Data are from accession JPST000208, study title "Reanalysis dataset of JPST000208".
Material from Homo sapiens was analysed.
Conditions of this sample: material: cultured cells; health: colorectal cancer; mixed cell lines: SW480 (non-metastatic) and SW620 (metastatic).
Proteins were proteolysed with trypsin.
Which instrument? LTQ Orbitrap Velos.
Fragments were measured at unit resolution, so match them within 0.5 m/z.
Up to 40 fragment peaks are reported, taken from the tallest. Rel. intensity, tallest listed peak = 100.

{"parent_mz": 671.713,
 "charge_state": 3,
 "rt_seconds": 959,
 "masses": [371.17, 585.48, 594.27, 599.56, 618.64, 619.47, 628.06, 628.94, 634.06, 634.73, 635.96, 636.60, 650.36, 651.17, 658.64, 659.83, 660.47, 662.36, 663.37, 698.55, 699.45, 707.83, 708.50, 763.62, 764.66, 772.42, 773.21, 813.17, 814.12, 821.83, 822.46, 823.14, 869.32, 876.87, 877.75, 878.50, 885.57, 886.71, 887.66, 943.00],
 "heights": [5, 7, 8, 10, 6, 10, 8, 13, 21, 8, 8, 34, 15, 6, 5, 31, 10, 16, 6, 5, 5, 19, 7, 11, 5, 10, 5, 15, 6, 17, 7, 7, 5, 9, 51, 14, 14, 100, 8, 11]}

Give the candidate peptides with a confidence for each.
IKEVEVKKDTEDINKPK
Estimated probability: 99%

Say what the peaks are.
- y10^2, 594.27
- y11^2 +K, 658.64
- y13^2 +EV, 772.42
- y15^2 +EV, 886.71
- y16^3 +K, 634.06
- b3 +IKE, 371.17
- b6 +VEV, 698.55
- b11^2, 650.36
- b15^2, 885.57
- y13-18^2, 763.62
- y5 or b5, 599.56
- b12^2 or y12^2, 707.83
- b14^2 or y14^2, 821.83

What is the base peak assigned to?
Assignment for m/z 886.71: y15^2, i.e. the last 15 residues (EVEVKKDTEDINKPK), charge 2+.

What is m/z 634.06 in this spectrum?
You are looking at y16^3 at m/z 634.06, which corresponds to the last 16 residues (KEVEVKKDTEDINKPK), charge 3+.

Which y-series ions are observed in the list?
y10, y11, y13, y15 and y16.